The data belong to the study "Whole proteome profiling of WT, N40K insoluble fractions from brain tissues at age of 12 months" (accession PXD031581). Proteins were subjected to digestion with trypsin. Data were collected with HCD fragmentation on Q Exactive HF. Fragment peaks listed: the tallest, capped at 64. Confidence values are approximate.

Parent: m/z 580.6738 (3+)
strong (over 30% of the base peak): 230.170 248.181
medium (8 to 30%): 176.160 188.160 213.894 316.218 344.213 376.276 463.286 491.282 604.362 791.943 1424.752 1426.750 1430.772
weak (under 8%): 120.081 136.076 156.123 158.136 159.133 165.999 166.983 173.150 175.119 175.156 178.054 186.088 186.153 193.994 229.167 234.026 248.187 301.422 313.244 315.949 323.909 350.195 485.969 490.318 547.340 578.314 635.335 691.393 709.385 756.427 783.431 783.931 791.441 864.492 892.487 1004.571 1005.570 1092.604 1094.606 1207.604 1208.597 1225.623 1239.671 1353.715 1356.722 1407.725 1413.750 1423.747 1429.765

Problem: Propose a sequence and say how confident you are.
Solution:
1. (+229.16)-NFSGGK(+229.16)SGGNK(+229.16) 99%

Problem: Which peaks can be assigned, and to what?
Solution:
mz,ion
230.170,cleaved tag
344.213,b1
491.282,b2
463.286,a2
316.218,a1
376.276,y1
604.362,y4
691.393,y5
578.314,b3
490.318,y2
547.340,y3
120.081,imm. F
635.335,b4